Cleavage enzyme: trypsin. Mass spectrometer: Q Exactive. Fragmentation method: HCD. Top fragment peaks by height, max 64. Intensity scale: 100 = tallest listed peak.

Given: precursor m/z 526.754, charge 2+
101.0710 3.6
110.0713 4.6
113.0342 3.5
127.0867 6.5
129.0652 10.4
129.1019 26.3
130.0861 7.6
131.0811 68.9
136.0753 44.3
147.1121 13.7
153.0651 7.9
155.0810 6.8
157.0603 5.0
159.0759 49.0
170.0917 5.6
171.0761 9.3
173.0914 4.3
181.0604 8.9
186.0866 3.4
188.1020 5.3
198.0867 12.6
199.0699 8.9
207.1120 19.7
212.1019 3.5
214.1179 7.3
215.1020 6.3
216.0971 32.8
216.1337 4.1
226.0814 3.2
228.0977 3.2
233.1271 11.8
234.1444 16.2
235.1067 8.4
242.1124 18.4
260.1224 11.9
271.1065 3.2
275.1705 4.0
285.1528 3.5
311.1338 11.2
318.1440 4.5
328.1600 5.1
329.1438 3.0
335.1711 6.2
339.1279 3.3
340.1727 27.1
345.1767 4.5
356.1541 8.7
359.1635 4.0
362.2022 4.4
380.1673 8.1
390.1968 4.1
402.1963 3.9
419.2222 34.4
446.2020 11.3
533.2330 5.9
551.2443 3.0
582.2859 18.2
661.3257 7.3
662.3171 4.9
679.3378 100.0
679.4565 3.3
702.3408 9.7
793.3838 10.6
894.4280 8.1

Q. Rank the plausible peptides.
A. SATNPYGQSK
How sure: firm

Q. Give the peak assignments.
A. 147.1121 [y(1)]; 234.1444 [y(2)]; 362.2022 [y(3)]; 419.2222 [y(4)]; 582.2859 [y(5)]; 679.3378 [y(6)]; 340.1727 [y(6)²⁺]; 793.3838 [y(7)]; 894.4280 [y(8)]; 159.0759 [b(2)]; 260.1224 [b(3)]; 129.1019 [y(1)-H2O]; 130.0861 [y(1)-NH3]; 216.1337 [y(2)-H2O]; 345.1767 [y(3)-NH3]; 402.1963 [y(4)-NH3]; 661.3257 [y(6)-H2O]; 662.3171 [y(6)-NH3]; 242.1124 [b(3)-H2O]; 356.1541 [b(4)-H2O]; 131.0811 [a(2)]; 155.0810 [AT-H2O internal]; 173.0914 [AT internal]; 186.0866 [GQ internal]; 188.1020 [TN-CO internal]; 198.0867 [TN-H2O internal]; 212.1019 [NP internal]; 216.0971 [TN internal]; 318.1440 [PYG internal]; 446.2020 [PYGQ internal]; 533.2330 [PYGQS internal]; 101.0710 [Q immonium]; 136.0753 [Y immonium]

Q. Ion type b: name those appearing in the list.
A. b2 and b3.